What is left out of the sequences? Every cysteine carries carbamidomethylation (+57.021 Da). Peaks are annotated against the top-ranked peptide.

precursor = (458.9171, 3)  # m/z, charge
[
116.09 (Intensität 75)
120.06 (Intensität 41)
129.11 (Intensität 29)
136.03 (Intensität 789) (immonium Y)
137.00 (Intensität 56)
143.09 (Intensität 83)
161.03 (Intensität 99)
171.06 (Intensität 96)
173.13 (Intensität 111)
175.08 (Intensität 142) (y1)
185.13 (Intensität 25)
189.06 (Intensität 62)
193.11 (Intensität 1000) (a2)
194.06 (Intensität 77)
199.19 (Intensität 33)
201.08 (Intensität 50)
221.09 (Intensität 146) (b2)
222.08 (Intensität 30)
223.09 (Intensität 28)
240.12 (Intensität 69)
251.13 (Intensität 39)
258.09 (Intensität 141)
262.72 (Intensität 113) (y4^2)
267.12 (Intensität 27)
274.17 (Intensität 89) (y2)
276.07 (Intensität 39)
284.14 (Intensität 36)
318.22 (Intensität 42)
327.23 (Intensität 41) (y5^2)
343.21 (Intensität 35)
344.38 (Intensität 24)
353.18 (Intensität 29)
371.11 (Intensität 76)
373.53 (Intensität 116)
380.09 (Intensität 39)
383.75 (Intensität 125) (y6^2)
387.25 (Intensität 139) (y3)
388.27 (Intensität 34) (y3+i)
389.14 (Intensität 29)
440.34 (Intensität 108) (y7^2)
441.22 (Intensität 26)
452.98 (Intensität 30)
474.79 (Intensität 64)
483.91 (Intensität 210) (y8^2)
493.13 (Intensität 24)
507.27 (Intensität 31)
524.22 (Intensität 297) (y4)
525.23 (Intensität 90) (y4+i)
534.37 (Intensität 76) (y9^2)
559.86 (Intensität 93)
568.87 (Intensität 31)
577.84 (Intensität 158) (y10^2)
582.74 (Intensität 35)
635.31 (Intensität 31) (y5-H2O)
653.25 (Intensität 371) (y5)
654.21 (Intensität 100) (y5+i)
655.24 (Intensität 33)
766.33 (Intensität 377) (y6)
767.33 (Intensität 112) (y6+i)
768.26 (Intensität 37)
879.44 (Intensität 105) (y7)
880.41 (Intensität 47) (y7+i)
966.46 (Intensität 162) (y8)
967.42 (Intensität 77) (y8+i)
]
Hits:
1. GYSTSLLEHLVR [near certain, 99%]
Modified residues: none
Formula: C61H99N17O19
Theoretical neutral mass: 1373.7303 Da
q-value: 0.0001
Measured neutral mass: 1373.729 Da
Order taken from the database: G1-Y2

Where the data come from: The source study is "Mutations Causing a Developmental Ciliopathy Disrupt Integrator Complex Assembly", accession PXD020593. Species listed for the study: Drosophila melanogaster and Homo sapiens. Nuclear extracts, anti-FLAG agarose immunoprecipitation, S-Trap digestion with trypsin; nanoLC-MS/MS on C18 PepMap column, Orbitrap Fusion, positive mode top-speed DDA with ion-trap CID MS/MS, label free. The digesting enzyme was trypsin. Instrument | Orbitrap Fusion. Fragment masses are of low resolution, good to about 0.5 m/z.